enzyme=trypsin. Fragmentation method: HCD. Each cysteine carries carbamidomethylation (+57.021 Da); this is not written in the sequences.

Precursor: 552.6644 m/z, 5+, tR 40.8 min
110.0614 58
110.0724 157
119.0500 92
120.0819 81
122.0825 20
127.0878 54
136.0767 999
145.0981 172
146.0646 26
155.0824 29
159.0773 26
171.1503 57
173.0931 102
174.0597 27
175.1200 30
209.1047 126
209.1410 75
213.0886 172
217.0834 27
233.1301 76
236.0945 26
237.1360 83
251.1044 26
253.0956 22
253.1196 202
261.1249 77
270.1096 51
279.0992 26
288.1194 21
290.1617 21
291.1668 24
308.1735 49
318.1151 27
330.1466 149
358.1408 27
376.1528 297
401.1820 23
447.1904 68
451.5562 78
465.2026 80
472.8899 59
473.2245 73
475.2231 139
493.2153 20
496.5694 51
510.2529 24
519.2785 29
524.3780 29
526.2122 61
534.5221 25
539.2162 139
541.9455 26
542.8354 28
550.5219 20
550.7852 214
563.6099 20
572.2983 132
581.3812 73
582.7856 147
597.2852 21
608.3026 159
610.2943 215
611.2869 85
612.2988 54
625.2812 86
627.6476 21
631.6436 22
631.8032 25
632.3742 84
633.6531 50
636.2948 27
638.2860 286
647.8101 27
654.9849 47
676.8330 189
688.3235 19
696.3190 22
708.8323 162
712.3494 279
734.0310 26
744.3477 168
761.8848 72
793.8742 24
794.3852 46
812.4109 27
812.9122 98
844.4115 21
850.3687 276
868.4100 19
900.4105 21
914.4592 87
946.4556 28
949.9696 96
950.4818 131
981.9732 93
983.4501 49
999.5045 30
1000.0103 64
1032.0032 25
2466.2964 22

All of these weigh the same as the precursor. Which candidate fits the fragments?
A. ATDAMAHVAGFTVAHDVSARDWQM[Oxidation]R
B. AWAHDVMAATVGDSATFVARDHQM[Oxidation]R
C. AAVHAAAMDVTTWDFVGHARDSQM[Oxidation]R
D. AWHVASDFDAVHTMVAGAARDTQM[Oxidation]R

Best fit: A

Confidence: near certain, 99%
Annotated peaks: 175.1200 is y(1), 636.2948 is y(4), 582.7856 is y(9)++, 708.8323 is y(11)++, 472.8899 is y(11)+++, 744.3477 is y(12)++, 496.5694 is y(12)+++, 793.8742 is y(13)++, 844.4115 is y(14)++, 612.2988 is y(15)+++, 946.4556 is y(16)++, 981.9732 is y(17)++, 654.9849 is y(17)+++, 173.0931 is b(2), 288.1194 is b(3), 868.4100 is b(9), 572.2983 is y(4)-CH4SO, 550.7852 is y(9)-CH4SO++, 676.8330 is y(11)-CH4SO++, 712.3494 is y(12)-CH4SO++, 761.8848 is y(13)-CH4SO++, 812.4109 is y(14)-CH4SO++, 914.4592 is y(16)-CH4SO++, 949.9696 is y(17)-CH4SO++, 155.0824 is b(2)-H2O, 270.1096 is b(3)-H2O, 145.0981 is a(2), 110.0724 is immonium H, 120.0819 is immonium F, 473.2245 is y(11)+++ 13C